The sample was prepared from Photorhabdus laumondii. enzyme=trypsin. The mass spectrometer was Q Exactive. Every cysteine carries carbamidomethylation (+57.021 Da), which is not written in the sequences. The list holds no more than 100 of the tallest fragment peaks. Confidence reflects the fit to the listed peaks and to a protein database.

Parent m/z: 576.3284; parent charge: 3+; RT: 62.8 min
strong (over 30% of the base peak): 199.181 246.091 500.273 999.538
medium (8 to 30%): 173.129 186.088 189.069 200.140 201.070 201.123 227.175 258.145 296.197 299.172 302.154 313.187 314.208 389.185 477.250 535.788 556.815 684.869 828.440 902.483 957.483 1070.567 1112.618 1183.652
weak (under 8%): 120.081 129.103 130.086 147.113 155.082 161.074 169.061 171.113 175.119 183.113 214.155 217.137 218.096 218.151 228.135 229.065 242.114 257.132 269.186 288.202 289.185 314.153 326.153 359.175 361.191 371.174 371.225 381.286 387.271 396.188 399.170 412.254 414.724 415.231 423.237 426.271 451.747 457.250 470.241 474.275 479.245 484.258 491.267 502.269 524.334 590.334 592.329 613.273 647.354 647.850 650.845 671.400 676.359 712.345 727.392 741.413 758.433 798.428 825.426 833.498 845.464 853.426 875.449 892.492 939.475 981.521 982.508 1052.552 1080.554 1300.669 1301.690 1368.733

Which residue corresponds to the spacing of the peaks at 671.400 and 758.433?
The distance between the peaks is 87.033, which fits the residue mass of serine (S), 87.032.

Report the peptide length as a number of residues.
16 residues long.

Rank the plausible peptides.
LLSLGMLPGSSFHVIR (confidence 99%)

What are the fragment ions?
120.08  immonium F
155.08  internal PG
161.07  internal GM-CO
171.11  internal LG
173.13  internal LS-CO
175.12  y1
183.11  internal LS-H2O
189.07  internal GM
199.18  a2
201.12  internal LS
227.18  b2
242.11  internal PGS
258.15  internal SLG
288.20  y2
296.20  b3-H2O
302.15  internal LGM
314.21  b3
371.23  internal LSLG
387.27  y3
389.19  internal SLGM
414.72  y7-NH3++
415.23  y7-NH3++ iso1
423.24  y7++
451.75  y8++
491.27  y9-H2O++
500.27  y9++
524.33  y4
556.82  y10++
613.27  internal PGSSFH
650.85  y12++
671.40  y5
741.41  y6-NH3
758.43  y6
828.44  y7-NH3
845.46  y7
902.48  y8
981.52  y9-H2O
982.51  y9-NH3
999.54  y9
1112.62  y10
Apparently also in the isolation window: MNIGQILETHLGMAAK [z=3] - y1 147.11, y2 218.15, b2 246.09, y3 289.19, b3 359.18, y5 477.25, y6 590.33, y7 727.39, y9 957.48, y10 1070.57, y11 1183.65, y13 1368.73